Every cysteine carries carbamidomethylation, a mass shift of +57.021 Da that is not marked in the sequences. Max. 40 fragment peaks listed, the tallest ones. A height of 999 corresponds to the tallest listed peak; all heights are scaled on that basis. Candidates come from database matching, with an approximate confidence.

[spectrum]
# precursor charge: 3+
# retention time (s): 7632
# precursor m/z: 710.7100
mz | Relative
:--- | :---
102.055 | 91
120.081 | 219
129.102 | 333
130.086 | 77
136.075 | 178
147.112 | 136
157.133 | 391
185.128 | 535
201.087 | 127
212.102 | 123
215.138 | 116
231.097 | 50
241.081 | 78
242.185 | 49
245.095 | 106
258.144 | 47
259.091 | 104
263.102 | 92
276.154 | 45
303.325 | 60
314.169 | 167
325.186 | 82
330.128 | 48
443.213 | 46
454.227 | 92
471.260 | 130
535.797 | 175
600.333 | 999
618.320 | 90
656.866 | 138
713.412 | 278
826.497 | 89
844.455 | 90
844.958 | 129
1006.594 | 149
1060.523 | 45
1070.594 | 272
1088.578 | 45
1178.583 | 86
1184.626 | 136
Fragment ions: 147.112 (y1 +K) | 276.154 (y2 +E) | 600.333 (y5 +PNI) | 713.412 (y6 +I) | 826.497 (y7 +L) | 1070.594 (y9 +PM(+15.99)) | 535.797 (y9++) | 1184.626 (y10 +N) | 656.866 (y11++ +K) | 844.455 (y14++ +FDI) | 185.128 (b2 +LA) | 314.169 (b3 +E) | 443.213 (b4 +E) | 1060.523 (b9) | 129.102 (y1-H2O) | 130.086 (y1-NH3) | 258.144 (y2-H2O) | 1006.594 (y9-CH4SO) | 157.133 (a2) | 201.087 (int. AE) | 212.102 (int. NP) | 231.097 (int. EE-CO) | 241.081 (int. EE-H2O) | 242.185 (int. IK) | 245.095 (int. PM(+15.99)) | 259.091 (int. EE) | 263.102 (int. FD) | 325.186 (int. IPN) | 330.128 (int. AEE) | 454.227 (int. PNIE) | 471.260 (int. PM(+15.99)LI) | 102.055 (imm(E)) | 120.081 (imm(F)) | 844.958 (y14++ iso1)
Peptide call: LAEEFDIKNPM(+15.99)LIPNIEK
Assignment confidence: 99%
Competing matches: none found
Chemical formula: C96H156N22O30S | Calculated mass: 2129.1078 Da | Bond coverage: 11 of 17 | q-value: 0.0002 | From protein: Large ribosomal subunit protein uL5 (rplE, B9L6M1) | Position in protein: 16-33 | Precursor neutral mass: 2129.108 Da | Order not fixed by the main ion series: L1-A2, F5-I7, P10-M11, P14-I16

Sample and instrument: This one is from Nautilia sp. PV-1. Experimental condition: strain: PV-1; material: cells; genome: NZ_CP026530. Proteins were digested with trypsin. Instrument: Q Exactive HF.